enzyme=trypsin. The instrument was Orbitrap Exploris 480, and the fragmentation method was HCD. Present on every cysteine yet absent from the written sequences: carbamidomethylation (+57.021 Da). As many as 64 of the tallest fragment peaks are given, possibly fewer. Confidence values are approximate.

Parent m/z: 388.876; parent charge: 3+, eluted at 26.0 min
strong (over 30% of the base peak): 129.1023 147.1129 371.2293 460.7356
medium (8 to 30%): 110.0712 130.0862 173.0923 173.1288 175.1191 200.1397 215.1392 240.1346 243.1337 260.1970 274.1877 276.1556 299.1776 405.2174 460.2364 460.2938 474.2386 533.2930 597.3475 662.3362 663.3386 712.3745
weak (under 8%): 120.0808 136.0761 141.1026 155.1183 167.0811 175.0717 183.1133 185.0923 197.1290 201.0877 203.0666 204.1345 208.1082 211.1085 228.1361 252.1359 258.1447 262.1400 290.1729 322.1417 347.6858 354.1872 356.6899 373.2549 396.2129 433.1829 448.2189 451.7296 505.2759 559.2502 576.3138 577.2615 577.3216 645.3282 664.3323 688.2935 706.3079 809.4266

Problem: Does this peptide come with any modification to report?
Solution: No modifications to list.

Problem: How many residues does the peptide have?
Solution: The peptide has 10 residues.

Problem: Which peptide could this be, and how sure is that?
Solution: NLQPDHSVVR (almost certain)

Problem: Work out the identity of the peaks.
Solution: y1 (175.1191) | y2 (274.1877) | y3 (373.2549) | y5 (597.3475) | y5 2+ (299.1776) | y6 (712.3745) | y6 2+ (356.6899) | y7 (809.4266) | y7 2+ (405.2174) | b2 (228.1361) | y5-H2O 2+ (290.1729) | y6-H2O 2+ (347.6858) | y7-H2O 2+ (396.2129) | y8-H2O 2+ (460.2364) | y8-NH3 2+ (460.7356) | b2-NH3 (211.1085) | a2 (200.1397) | imm. H (110.0712)

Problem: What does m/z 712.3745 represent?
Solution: m/z 712.3745 is assigned as y6, that is, the last 6 residues (DHSVVR), charge 1+.

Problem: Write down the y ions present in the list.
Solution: y1, y2, y3, y5, y6 and y7.

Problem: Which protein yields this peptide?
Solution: Regucalcin (rgn, Q6TLF6), residues 132 to 141.

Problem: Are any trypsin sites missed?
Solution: None were missed.